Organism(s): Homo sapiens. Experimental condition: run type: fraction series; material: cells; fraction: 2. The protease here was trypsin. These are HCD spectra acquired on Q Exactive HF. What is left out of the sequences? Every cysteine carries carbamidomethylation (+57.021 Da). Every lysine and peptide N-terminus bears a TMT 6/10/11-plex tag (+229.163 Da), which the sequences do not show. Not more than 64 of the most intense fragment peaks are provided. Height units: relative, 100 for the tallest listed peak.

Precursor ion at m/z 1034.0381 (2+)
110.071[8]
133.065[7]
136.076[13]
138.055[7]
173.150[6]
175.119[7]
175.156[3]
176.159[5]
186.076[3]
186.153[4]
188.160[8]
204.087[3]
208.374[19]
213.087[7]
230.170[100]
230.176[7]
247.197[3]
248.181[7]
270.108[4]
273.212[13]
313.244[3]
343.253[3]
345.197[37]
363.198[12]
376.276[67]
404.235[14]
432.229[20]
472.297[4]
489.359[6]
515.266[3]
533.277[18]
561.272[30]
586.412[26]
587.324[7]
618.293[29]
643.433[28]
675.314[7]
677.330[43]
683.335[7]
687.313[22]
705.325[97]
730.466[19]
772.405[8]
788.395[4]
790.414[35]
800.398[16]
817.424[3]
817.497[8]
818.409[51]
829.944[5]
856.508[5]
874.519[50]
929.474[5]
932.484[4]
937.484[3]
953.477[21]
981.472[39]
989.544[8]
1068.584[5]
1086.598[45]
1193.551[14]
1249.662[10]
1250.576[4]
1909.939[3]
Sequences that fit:
- DSEGSLYPDGSSGPLK | 99%
Modified residues: only the fixed ones
Formula: C84[13C]8H145N19[15N]2O32
Theoretical neutral mass: 2066.0574 Da
Bonds covered: 15 of 15
Protein: Hephaestin (HEPH, Q9BQS7)
Species: Homo sapiens
Measured neutral mass: 2066.062 Da
Order not fixed by the main ion series: none
Peak labels:
- 136.076: imm(Y)
- 213.087: int PD
- 230.170: cleaved tag
- 270.108: int PDG
- 345.197: b1
- 376.276: y1
- 404.235: a2
- 432.229: b2
- 489.359: y2
- 533.277: a3
- 561.272: b3
- 586.412: y3
- 618.293: b4
- 643.433: y4
- 677.330: a5
- 687.313: b5-H2O
- 705.325: b5
- 730.466: y5
- 790.414: a6
- 800.398: b6-H2O
- 817.497: y6
- 818.409: b6
- 856.508: y7-H2O
- 874.519: y7
- 953.477: a7
- 981.472: b7
- 989.544: y8
- 1068.584: y9-H2O
- 1086.598: y9
- 1193.551: b9
- 1249.662: y10
- 1250.576: b10